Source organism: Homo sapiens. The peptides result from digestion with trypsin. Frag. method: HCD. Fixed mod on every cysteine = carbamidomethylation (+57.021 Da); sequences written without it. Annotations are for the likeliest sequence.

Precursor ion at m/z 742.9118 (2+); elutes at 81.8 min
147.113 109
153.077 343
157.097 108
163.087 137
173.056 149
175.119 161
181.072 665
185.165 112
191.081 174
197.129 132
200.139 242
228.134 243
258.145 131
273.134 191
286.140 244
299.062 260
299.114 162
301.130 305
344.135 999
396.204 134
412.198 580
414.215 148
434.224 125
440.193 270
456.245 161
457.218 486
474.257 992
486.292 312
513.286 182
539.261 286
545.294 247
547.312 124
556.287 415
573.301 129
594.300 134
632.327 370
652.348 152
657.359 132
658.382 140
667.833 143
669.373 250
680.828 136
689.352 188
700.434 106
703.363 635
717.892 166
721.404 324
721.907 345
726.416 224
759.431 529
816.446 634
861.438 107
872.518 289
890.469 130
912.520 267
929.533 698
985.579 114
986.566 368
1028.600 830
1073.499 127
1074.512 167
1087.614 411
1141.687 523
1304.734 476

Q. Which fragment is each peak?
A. {"y1": 147.113, "y4": 474.257, "y5": 545.294, "y6": 632.327, "y7": 703.363, "y8": 816.446, "y9": 929.533, "y10": 1028.600, "y11": 1141.687, "b1": 181.072, "b2": 344.135, "b3": 457.218, "b4": 556.287, "b5": 669.373, "y2-H2O": 258.145, "y4-H2O": 456.245, "a1": 153.077}

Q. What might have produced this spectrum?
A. [Carbamyl]-HYIVLLASAPTEK, 99%

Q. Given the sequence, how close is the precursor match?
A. Calc. m/z 742.9090, error +3.7 ppm.

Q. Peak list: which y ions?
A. y1, y4, y5, y6, y7, y8, y9, y10 and y11.